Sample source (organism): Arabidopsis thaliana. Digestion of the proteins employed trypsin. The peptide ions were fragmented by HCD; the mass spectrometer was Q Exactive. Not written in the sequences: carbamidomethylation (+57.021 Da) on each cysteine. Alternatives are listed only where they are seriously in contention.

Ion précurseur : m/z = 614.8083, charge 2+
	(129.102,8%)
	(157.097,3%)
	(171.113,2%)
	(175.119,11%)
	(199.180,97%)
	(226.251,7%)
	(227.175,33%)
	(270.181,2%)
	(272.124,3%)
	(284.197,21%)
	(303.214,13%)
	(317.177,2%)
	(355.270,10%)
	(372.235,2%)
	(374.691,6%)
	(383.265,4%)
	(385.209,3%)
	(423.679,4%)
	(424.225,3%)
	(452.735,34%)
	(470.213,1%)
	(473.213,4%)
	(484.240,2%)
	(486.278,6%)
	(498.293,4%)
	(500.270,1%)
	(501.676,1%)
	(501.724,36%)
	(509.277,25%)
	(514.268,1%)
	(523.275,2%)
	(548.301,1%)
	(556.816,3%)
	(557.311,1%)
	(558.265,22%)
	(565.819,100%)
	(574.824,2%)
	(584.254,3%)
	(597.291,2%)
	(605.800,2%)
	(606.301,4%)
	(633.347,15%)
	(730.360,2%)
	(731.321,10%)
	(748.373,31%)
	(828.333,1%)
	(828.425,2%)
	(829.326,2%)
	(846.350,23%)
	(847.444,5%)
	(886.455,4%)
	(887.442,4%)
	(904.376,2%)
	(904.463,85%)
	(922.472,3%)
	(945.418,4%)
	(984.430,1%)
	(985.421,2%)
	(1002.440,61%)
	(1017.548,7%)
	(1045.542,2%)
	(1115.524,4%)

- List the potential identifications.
  IIGVDFNS[Phospho]KR
Assignment confidence: high
Alternative assignments: none close

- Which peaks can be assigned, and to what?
  m/z 175.119: y1
m/z 303.214: y2
m/z 470.213: y3
m/z 584.254: y4
m/z 731.321: y5
m/z 846.350: y6
m/z 423.679: y6++
m/z 945.418: y7
m/z 473.213: y7++
m/z 1002.440: y8
m/z 501.724: y8++
m/z 1115.524: y9
m/z 558.265: y9++
m/z 227.175: b2
m/z 284.197: b3
m/z 383.265: b4
m/z 498.293: b5
m/z 372.235: y3-H3PO4
m/z 486.278: y4-H3PO4
m/z 633.347: y5-H3PO4
m/z 317.177: y5-H3PO4++
m/z 748.373: y6-H3PO4
m/z 828.333: y6-H2O
m/z 829.326: y6-NH3
m/z 374.691: y6-H3PO4++
m/z 847.444: y7-H3PO4
m/z 424.225: y7-H3PO4++
m/z 904.463: y8-H3PO4
m/z 984.430: y8-H2O
m/z 985.421: y8-NH3
m/z 452.735: y8-H3PO4++
m/z 1017.548: y9-H3PO4
m/z 509.277: y9-H3PO4++
m/z 828.425: b8-H3PO4
m/z 199.180: a2
m/z 355.270: a4
m/z 565.819: prec-H3PO4++
m/z 605.800: prec-H2O++
m/z 606.301: prec-NH3++
m/z 129.102: int(GV-CO)
m/z 157.097: int(GV)
m/z 171.113: int(IG)
m/z 270.181: int(IGV)
m/z 272.124: int(GVD)
m/z 385.209: int(IGVD)